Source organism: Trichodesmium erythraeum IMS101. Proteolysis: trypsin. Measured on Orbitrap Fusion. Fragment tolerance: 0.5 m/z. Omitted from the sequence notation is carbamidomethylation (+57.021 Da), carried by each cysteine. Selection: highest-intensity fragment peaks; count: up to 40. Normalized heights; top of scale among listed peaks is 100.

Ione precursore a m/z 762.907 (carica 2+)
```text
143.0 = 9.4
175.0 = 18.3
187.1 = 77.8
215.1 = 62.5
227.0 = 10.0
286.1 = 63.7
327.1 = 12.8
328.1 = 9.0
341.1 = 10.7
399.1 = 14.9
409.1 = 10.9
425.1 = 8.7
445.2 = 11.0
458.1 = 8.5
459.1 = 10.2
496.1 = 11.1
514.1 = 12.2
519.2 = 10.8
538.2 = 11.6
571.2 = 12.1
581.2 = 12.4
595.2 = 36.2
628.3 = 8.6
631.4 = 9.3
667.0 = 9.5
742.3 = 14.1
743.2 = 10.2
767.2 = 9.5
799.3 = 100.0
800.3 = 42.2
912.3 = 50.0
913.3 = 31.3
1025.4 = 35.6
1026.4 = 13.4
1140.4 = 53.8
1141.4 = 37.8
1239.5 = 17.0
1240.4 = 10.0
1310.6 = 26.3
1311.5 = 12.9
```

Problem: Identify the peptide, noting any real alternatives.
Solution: TLAVDLLGFGFTDR 99%

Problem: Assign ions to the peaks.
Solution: 175.0: y1; 538.2: y4; 595.2: y5; 742.3: y6; 799.3: y7; 912.3: y8; 1025.4: y9; 1140.4: y10; 571.2: y10++; 1239.5: y11; 1310.6: y12; 215.1: b2; 286.1: b3; 187.1: a2; 800.3: y7 M+1; 913.3: y8 M+1; 1026.4: y9 M+1; 1141.4: y10 M+1; 1240.4: y11 M+1; 1311.5: y12 M+1